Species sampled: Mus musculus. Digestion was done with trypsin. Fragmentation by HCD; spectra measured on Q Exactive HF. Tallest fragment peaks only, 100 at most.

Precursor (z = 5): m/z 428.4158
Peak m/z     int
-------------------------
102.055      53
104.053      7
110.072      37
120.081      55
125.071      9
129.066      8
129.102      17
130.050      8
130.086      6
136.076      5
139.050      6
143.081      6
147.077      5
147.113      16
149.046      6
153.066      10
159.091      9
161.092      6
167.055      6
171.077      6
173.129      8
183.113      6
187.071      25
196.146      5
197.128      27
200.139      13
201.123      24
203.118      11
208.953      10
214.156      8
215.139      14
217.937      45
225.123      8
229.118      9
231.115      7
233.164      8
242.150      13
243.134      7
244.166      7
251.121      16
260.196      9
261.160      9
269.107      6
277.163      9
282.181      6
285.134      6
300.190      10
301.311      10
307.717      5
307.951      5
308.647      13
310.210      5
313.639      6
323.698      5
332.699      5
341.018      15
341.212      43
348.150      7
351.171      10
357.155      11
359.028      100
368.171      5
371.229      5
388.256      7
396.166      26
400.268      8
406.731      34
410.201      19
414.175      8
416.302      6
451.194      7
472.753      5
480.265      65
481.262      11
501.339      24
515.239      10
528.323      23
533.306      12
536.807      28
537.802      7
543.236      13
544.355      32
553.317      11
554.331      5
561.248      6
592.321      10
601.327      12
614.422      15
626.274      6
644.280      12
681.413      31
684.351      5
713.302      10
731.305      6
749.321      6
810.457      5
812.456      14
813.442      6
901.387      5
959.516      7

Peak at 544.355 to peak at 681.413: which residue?
Gap of 137.058 observed, consistent with residue mass 137.059 for histidine (H).

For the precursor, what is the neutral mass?
2137.043 Da, where the mass equals 5 times (m/z − 1.00728).

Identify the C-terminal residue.
Lysine [K].

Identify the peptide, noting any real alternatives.
EFHFTSSTEIFMHQLRK
Probability correct: 99%

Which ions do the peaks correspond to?
a1 102.055
imm. M 104.053
imm. H 110.072
imm. F 120.081
y1-H2O 129.102
y1-NH3 130.086
y1 147.113
y3-NH3^2 200.139
internal-QL-CO 214.156
internal-EI-CO 215.139
internal-EI-H2O 225.123
internal-IF-CO 233.164
internal-QL 242.150
internal-EI 243.134
internal-IF 261.160
internal-MH 269.107
internal-FH 285.134
y5-NH3^2 332.699
y5^2 341.212
b3-H2O 396.166
y6^2 406.731
b3 414.175
y3 416.302
y7^2 480.265
y8^2 536.807
b4-H2O 543.236
y4 544.355
b4 561.248
y9-H2O^2 592.321
y9^2 601.327
b5-H2O 644.280
y5 681.413
b6-H2O 731.305
b6 749.321
y6 812.456
y7 959.516